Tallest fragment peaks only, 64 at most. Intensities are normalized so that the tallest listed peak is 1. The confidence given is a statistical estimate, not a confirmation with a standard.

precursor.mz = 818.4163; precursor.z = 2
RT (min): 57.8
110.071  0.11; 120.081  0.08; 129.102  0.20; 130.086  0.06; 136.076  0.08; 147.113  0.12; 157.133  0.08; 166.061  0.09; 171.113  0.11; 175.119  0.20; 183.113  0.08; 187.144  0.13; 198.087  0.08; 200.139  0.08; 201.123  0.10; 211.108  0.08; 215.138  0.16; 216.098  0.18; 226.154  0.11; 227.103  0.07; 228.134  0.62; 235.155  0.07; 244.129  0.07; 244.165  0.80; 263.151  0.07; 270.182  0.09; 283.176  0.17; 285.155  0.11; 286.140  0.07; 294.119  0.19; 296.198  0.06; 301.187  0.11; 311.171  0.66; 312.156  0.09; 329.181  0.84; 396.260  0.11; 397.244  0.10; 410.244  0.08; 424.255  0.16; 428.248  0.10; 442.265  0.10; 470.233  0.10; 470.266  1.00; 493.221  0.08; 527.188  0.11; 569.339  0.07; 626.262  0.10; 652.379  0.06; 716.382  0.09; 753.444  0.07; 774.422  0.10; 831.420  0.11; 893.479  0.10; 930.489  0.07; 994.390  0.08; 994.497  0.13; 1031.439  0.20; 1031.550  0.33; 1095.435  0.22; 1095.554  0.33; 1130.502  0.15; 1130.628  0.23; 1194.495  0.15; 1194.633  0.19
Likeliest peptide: INTLVTYDM(+15.99)VPEPK
Est. probability: 99%
Mods: oxidation on M9; Elemental formula: C73H118N16O24S; Calculated mass: 1634.8226 Da; Precursor mass error: -2.8 ppm; Bonds covered: 5 of 13; Protein match: Cytochrome c oxidase subunit 5A, mitochondrial (COX5A, P20674)
Ions assigned: y1-H2O 129.10; y1-NH3 130.09; imm(Y) 136.08; y1 147.11; int VT-H2O 183.11; int TL-CO 187.14; int NT-H2O 198.09; a2 200.14; int VT 201.12; b2-NH3 211.11; int TL 215.14; int NT 216.10; y2-H2O 226.15; int PE 227.10; b2 228.13; y2 244.17; a3 301.19; b3-H2O 311.17; b3-NH3 312.16; b3 329.18; b4-H2O 424.26; int NTLV 428.25; b4 442.27

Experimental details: The sample originates from Homo sapiens. Recorded for this sample: clinical group: histologically normal; time: adult; material: frontal cortex; extract: basic reversed-phase peptide fractionation; method: basic reversed-phase fractionation, LTQ Orbitrap Elite; fraction: 15. The experiment used HCD for fragmentation.